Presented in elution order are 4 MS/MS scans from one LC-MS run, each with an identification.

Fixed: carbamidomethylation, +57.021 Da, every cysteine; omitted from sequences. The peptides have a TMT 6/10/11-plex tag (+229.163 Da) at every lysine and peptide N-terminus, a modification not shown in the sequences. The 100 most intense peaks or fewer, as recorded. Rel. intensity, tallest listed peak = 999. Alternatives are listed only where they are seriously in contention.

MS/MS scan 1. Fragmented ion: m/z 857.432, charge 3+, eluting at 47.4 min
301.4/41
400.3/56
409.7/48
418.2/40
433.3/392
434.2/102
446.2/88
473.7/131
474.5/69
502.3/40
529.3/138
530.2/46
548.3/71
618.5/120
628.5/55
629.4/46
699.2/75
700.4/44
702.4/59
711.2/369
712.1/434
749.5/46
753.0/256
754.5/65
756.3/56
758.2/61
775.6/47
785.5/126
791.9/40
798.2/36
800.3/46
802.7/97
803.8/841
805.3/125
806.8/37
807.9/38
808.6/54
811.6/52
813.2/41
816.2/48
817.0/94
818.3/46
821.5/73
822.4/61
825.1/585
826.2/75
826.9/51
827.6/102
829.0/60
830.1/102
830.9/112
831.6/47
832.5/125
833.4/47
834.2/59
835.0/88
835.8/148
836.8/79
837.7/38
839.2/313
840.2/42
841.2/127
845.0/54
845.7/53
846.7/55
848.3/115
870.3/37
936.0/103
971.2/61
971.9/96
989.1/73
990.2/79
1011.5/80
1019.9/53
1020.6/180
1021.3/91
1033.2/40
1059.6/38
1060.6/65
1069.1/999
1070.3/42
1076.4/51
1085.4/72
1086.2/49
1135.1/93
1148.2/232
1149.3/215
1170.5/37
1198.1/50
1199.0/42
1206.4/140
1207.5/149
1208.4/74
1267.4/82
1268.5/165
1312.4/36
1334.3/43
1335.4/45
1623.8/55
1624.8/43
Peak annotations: y2 +GK 433.3, y3 +N[+0.9840] 548.3, y6^2 +ELR 473.7, y15^2 936.0, y16^2 +A 971.9, y17^2 +V 1020.6, y18^2 +E 1085.4, y19^2 +V 1135.1, b3 +AVE 529.3, b5 +VA 699.2, b6 +G 756.3, b7 +N 870.3, b17^2 1011.5, b18^2 +N[+0.9840] 1069.1, y5-NH3 800.3, y13-H2O^2 841.2, y11^2 or b12^2 711.2, b14-H2O^2 or b14-NH3^2 803.8, b9 or y8 1148.2, y2+i 434.2, b5+i 700.4
Matches:
- AVEVAGNYDGESSDELRN[+0.9840]GK isolated at M+1 | 90%
Modifications: deamidation on N18; Order taken from the database: Y8-D14, E15-R17, G19-K20

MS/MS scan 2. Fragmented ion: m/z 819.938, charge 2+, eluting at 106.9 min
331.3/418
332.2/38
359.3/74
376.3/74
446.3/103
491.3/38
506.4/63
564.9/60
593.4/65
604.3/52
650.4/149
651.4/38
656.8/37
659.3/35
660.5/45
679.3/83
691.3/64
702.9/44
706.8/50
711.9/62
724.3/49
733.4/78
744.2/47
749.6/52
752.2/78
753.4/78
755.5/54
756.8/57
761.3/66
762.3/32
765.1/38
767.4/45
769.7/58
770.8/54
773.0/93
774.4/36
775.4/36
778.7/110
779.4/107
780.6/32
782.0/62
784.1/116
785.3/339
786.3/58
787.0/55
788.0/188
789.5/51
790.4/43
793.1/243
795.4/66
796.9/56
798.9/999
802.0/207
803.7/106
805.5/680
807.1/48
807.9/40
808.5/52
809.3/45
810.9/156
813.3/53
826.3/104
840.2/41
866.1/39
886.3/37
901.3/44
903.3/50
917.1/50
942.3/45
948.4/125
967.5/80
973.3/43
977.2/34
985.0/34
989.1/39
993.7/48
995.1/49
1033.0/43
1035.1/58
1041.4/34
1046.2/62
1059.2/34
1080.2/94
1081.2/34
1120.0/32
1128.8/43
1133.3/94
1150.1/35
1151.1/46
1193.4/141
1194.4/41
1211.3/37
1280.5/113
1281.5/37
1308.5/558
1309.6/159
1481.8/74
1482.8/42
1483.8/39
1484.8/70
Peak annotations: y4 446.3, y8 826.3, y11 +SGY 1133.3, y12 +F 1280.5, b4 650.4, b5 +Y 813.3, b8 +PGL 1080.2, b9 +L 1193.4, b10 +N[+0.9840] 1308.5, a5 785.3, y3 or a1 331.3, precursor-H2O^2 810.9, b4+i 651.4, b8+i 1081.2, b9+i 1194.4, y12+i 1281.5, b10+i 1309.6
Matches:
- EFSGYPGLLN[+0.9840]GVR | 99%
Modifications: deamidation on N10; Order taken from the database: S3-G4, P6-L8, G11-R13

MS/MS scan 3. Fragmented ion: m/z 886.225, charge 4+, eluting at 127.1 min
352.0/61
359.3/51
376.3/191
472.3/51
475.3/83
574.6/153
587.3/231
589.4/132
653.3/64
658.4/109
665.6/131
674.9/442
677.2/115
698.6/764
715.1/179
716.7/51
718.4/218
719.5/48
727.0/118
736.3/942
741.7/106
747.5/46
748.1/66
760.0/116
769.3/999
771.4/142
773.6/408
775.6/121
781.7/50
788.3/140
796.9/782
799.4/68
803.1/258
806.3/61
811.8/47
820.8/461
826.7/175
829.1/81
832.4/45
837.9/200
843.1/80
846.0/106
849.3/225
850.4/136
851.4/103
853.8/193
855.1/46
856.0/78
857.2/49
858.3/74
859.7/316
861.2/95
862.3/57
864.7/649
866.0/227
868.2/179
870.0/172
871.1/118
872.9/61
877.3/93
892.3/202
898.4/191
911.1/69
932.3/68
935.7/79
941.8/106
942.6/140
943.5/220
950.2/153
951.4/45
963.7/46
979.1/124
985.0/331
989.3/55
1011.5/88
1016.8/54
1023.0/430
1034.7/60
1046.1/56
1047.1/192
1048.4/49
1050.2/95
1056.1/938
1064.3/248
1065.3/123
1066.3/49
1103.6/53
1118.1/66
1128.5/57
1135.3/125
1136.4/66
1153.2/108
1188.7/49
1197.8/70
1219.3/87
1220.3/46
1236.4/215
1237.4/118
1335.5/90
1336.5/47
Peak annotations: y1 +K 376.3, y2 +V 475.3, y3 +N 589.4, y4 +E 718.4, y5 +M 849.3, y7 +NT 1064.3, y8 +A 1135.3, y10 +VT 1335.5, y13^2 +HAL 829.1, y17^2 1056.1, y20^2 +PGE 1197.8, b1 +K 587.3, b6^2 574.6, b10^2 773.6, b11^2 +E 837.9, b14^2 +PLH 1011.5, b14^3 674.9, b16^2 +AL 1103.6, b16^3 736.3, b17^2 +V 1153.2, b17^3 769.3, b19^3 +TA 826.7, b20^3 +N 864.7, b23^3 +TME 985.0, b24^3 +N 1023.0, y5-NH3 832.4, b15^2 or y17-H2O^2 1047.1, y4+i 719.5, y5+i 850.4, y7+i 1065.3, y8+i 1136.4, y10+i 1336.5
Matches:
- KDGQM[+15.9949]LPGEDEPLHALVTANTMENVK isolated at M+1 | 85%
- KDGQMLP[+15.9949]GEDEPLHALVTANTMENVK isolated at M+1 | 15%
Modifications: oxidation on M5; Order taken from the database: D2-L6, P7-E9, P12-L13, A15-L16

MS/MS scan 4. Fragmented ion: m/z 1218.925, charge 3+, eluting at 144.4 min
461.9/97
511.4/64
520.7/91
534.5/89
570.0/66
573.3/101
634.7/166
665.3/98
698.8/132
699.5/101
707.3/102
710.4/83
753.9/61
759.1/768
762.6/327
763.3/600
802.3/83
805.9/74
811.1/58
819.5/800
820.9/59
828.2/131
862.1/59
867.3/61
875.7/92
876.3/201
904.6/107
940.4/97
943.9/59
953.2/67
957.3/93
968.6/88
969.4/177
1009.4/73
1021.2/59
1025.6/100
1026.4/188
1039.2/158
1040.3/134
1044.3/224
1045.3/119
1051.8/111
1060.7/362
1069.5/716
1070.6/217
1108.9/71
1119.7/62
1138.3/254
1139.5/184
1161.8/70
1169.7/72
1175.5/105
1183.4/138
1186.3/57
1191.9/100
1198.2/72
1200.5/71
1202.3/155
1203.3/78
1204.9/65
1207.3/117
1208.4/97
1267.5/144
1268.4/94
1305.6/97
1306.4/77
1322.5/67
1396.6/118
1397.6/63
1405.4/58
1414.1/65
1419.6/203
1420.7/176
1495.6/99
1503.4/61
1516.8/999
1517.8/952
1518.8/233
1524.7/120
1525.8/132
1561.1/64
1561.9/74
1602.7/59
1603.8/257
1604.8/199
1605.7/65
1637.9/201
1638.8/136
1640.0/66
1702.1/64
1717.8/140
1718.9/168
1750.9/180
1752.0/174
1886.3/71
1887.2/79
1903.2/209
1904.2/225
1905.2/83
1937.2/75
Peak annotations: y3 +TGK 534.5, y4 +M 665.3, y5 +Y 828.2, y6 +E 957.3, y9 +DYS 1322.5, y10 +P 1419.6, y11 +P 1516.8, y11^2 759.1, y12 +S 1603.8, y13 +N 1717.8, b3 +DID 573.3, b4 +H 710.4, b6 +ET 940.4, b8^2 +VV 570.0, b9 +E 1267.5, b9^2 634.7, b10 +E 1396.6, b10^2 698.8, b11 +Q 1524.7, b11^2 763.3, b12 +I 1637.9, b12^2 819.5, b13 +I 1750.9, b13^2 876.3, b14^2 +G 904.6, b15 +E 1937.2, b15^2 969.4, b17^2 +NS 1069.5, b24^2 1495.6, b17-H2O^2 1060.7, b16^2 or y7-H2O 1026.4, b21^2 or y9-NH3 1305.6, b9+i 1268.4, b10+i 1397.6, y10+i 1420.7, y11+i 1517.8, b11+i 1525.8, y12+i 1604.8, b12+i 1638.8, y13+i 1718.9, b13+i 1752.0
Matches:
- DIDHETVVEEQIIGENSPPDYSEYMTGK isolated at M+1 | 90%
- DIDHETVVEEQIIGEN[+0.9840]SPPDYSEYMTGK | 5%
Modifications: only the fixed ones; Order taken from the database: D1-D3, E5-T6, D20-S22, T26-K28

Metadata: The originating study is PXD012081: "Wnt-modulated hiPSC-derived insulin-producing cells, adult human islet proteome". The sample under study is from Homo sapiens. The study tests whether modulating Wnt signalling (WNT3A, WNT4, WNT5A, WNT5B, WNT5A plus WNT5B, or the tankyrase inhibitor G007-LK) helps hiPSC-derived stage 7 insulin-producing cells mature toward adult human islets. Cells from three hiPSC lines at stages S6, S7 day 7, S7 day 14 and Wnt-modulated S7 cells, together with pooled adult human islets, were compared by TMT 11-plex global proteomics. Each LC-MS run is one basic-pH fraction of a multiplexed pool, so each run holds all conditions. Conditions of this sample: run type: fraction series; material: hiPSC-derived pancreatic endocrine cells and adult pancreatic islets (mixed in TMT pool); extract: basic pH reversed-phase peptide fraction. Protease used: trypsin. Recorded with CID fragmentation (instrument: Orbitrap Fusion). The fragment scans are low resolution (about ±0.5 m/z).